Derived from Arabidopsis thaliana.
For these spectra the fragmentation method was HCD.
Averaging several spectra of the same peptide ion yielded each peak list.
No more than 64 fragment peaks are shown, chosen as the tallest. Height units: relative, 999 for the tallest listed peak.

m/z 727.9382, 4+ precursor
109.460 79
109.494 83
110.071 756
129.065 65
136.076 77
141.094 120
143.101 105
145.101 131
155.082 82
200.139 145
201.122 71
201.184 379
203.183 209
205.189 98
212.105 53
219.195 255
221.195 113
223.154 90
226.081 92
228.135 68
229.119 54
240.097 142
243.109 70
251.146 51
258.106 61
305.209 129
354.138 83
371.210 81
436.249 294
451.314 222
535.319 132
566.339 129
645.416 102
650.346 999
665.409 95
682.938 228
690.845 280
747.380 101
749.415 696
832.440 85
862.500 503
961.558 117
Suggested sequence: (itraq8)-MVDVLVEQNIVPGIK(itraq8)VDK(itraq8)
Estimated confidence: confident
Could also be: none close
Modifications: an iTRAQ 8-plex tag on the N-terminus, an iTRAQ 8-plex tag on K15 and an iTRAQ 8-plex tag on K18 | Calculated monoisotopic mass: 2907.7235 Da | Explained intensity: 55%
Fragment matches: internal PG 155.082, internal NI-CO 200.139, internal VE-CO 201.122, internal NI 228.135, internal VE 229.119, internal EQ-H2O 240.097, internal QN 243.109, internal EQ 258.106, tag ion 305.209, b_1 436.249, y_1 451.314, b_2 535.319, y_2 566.339, b_3 650.346, y_3 665.409, y_7++ 682.938, b_4 749.415, b_5 862.500, b_6 961.558